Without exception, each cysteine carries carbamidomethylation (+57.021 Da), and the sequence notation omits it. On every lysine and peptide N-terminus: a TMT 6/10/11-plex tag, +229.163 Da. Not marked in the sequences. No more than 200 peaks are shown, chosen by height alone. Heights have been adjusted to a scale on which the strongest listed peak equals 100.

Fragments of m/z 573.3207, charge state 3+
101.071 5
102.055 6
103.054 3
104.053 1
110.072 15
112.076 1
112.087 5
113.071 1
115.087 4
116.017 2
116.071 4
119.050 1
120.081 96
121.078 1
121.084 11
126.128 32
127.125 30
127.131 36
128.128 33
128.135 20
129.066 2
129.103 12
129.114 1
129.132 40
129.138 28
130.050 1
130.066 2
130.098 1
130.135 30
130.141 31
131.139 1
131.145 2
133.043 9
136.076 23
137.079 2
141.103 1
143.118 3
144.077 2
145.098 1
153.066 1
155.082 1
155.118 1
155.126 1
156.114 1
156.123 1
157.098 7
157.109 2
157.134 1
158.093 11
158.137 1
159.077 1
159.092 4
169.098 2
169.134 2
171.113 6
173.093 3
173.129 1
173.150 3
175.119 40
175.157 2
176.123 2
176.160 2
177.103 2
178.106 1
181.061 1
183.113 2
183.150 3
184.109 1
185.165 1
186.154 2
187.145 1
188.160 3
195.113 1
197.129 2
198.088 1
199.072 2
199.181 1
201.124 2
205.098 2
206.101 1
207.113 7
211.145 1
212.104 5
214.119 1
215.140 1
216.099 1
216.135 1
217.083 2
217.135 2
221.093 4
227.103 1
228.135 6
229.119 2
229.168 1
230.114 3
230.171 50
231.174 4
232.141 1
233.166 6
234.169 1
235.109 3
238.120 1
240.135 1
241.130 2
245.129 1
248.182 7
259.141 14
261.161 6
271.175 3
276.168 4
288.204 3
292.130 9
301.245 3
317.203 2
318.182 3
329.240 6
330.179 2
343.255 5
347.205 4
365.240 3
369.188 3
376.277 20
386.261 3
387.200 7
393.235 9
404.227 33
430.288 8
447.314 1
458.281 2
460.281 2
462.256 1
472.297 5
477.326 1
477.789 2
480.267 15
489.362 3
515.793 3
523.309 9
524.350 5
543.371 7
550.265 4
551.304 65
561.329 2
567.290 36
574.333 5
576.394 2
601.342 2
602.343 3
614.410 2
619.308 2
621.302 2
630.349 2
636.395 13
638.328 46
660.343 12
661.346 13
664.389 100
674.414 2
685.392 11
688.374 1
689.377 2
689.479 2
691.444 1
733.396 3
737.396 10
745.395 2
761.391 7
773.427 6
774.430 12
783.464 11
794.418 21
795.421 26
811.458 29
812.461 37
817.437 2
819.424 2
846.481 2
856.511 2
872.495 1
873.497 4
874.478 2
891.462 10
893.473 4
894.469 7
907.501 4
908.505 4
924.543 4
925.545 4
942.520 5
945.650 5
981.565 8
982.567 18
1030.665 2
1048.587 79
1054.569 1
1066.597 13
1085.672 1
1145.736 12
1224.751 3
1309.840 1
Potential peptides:
  YSALFLGVAYGATR (secure, 99%)
Mods: only the fixed ones
Mass error: +0.0 ppm
Backbone bonds with an ion: 13 of 13
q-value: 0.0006
Protein: ATP synthase F(0) complex subunit e, mitochondrial (ATP5ME, P56385)
Residues: 16-29
Organism: Homo sapiens
Stretches of unproven order: none
Peaks accounted for: [(101.071, "int GA-CO"), (112.087, "imm. R-NH3"), (120.081, "imm. F"), (121.084, "imm. F iso1"), (126.128, "reporter"), (127.125, "reporter"), (127.131, "reporter"), (128.128, "reporter"), (128.135, "reporter"), (129.066, "int GA"), (129.103, "int GV-CO"), (129.114, "imm. R"), (129.132, "reporter"), (129.138, "reporter"), (130.135, "reporter"), (130.141, "reporter"), (131.139, "reporter"), (131.145, "reporter"), (136.076, "imm. Y"), (137.079, "imm. Y iso1"), (143.118, "int LG-CO"), (145.098, "int AT-CO"), (155.082, "int AT-H2O"), (157.098, "int GV"), (157.109, "y1-H2O"), (158.093, "y1-NH3"), (159.077, "int SA"), (171.113, "int LG"), (173.093, "int AT"), (175.119, "y1"), (176.123, "y1 iso1"), (207.113, "int AY-CO"), (212.104, "int GAT-H2O"), (221.093, "int YG"), (228.135, "int GVA"), (230.114, "int GAT"), (230.171, "tag ion"), (231.174, "tag ion iso1"), (233.166, "int LF-CO"), (234.169, "int LF-CO iso1"), (235.109, "int AY"), (259.141, "y2-NH3"), (261.161, "int LF"), (276.168, "y2"), (292.130, "int AYG"), (318.182, "int FLG"), (330.179, "y3-NH3"), (347.205, "y3"), (365.240, "a1"), (387.200, "y4-NH3"), (393.235, "b1"), (404.227, "y4"), (462.256, "b2-H2O"), (480.267, "b2"), (523.309, "a3"), (550.265, "y5-NH3"), (551.304, "b3"), (567.290, "y5"), (621.302, "y6-NH3"), (636.395, "a4"), (638.328, "y6"), (664.389, "b4"), (737.396, "y7"), (783.464, "a5"), (794.418, "y8"), (811.458, "b5"), (907.501, "y9"), (924.543, "b6"), (925.545, "b6 iso1"), (981.565, "b7"), (1054.569, "y10")]

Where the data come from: Sample origin: Homo sapiens. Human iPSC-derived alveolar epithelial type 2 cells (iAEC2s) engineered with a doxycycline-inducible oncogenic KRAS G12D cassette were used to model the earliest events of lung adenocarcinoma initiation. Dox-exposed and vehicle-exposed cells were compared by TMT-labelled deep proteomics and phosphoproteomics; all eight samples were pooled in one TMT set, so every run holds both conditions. The sample: strain: iPSC line with NKX2-1 GFP and SFTPC tdTomato reporters; material: iPSC-derived alveolar epithelial type 2 cells; genotype: doxycycline-inducible KRAS G12D in AAVS1; extract: whole proteome; tmt mix: doxycycline vs vehicle. The sample was digested using trypsin. The mass spectrometer was Q Exactive HF-X. Fragment m/z values are singly charged equivalents where a charge could be assigned, and as recorded otherwise.